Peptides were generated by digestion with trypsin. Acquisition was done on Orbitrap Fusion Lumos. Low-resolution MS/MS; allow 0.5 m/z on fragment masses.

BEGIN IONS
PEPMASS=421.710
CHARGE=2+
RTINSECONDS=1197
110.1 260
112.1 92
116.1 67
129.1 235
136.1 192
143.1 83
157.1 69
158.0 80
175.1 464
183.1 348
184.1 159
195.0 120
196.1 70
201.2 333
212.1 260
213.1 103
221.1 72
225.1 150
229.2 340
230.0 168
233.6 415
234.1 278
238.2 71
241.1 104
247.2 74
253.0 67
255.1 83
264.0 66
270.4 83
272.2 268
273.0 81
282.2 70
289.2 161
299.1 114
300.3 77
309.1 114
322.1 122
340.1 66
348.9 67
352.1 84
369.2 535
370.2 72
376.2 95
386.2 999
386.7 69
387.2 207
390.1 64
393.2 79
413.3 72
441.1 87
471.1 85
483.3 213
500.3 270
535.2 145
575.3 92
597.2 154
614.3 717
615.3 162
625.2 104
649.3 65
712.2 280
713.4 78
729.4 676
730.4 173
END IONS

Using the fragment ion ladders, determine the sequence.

Precursor neutral mass is 841.405 Da (m/z 421.710, charge state 2+).

y series | from C-terminus | start H2O + H+ (19.018):
y1 175.1: +156.1 = R
y2 289.2: +114.1 = N
y3 386.2: +97.0 = P
y4 500.3: +114.1 = N
y5 614.3: +114.0 = N
y6 729.4: +115.1 = D
How far from the last y ion to MH+? 113.0 = L/I

Peptide matched to the spectrum: LDNNPNR, computed mass 841.404 Da. The mass differences alone cannot distinguish L from I.

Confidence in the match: 0.99
Identified fragments:
175.1,y1
289.2,y2
386.2,y3
500.3,y4
614.3,y5
729.4,y6
229.2,b2
157.1,y1-H2O
272.2,y2-NH3
369.2,y3-NH3
483.3,y4-NH3
201.2,a2
370.2,y3-NH3 13C
615.3,y5 13C
730.4,y6 13C